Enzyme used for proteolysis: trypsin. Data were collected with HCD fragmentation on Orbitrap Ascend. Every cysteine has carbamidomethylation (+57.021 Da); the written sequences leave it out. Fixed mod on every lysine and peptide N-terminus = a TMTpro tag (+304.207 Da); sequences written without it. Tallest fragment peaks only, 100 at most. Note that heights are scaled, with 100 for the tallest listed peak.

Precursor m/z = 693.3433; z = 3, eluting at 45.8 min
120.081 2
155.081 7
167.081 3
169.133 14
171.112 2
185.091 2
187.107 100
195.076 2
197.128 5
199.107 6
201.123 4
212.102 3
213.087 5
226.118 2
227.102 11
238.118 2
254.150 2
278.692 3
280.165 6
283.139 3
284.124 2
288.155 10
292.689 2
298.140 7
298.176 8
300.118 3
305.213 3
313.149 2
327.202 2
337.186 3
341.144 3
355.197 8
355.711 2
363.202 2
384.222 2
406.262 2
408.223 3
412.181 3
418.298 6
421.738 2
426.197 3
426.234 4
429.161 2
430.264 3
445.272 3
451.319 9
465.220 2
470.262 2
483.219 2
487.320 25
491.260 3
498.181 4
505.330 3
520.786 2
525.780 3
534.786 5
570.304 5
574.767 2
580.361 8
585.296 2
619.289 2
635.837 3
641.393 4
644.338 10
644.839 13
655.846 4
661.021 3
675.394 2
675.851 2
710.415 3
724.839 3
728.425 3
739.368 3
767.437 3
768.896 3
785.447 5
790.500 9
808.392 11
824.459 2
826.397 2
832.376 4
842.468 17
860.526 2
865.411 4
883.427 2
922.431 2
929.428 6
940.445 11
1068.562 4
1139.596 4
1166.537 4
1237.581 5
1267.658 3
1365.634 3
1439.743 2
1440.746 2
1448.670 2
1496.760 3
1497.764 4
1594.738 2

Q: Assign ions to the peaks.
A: 187.107 is y2 +PA; 288.155 is y3 +T; 418.298 is b1 +L; 585.296 is b2 +S[Phospho]; 739.368 is b4 +PG; 826.397 is b5 +S; 883.427 is b6 +G; 940.445 is b7 +G; 1166.537 is b9 +PE; 1237.581 is b10 +A; 1365.634 is b11 +Q; 1594.738 is b14 +TAG; 487.320 is b2-98; 641.393 is b4-98; 728.425 is b5-98; 808.392 is b5-18; 785.447 is b6-98; 865.411 is b6-18; 842.468 is b7-98; 922.431 is b7-18; 1068.562 is b9-98; 1139.596 is b10-98; 1267.658 is b11-98; 1448.670 is b12-18; 1439.743 is b13-98; 1496.760 is b14-98; 155.081 is internal PG; 169.133 is internal PV-28; 171.112 is internal TP-28; 197.128 is internal PV; 199.107 is internal TP; 201.123 is internal VT; 212.102 is internal GGP; 226.118 is internal AGP; 227.102 is internal PE; 254.150 is internal GPV; 280.165 is internal PVT-18; 284.124 is internal GPE; 298.140 is internal PEA; 298.176 is internal PVT; 341.144 is internal GGPE; 355.197 is internal GPVT; 426.197 is internal PEAQ; 305.213 is tag ion; 1440.746 is b13-98 isotope; 1497.764 is b14-98 isotope

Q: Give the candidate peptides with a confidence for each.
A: LS[Phospho]PGSGGPEAQTAGPVTPA 0.99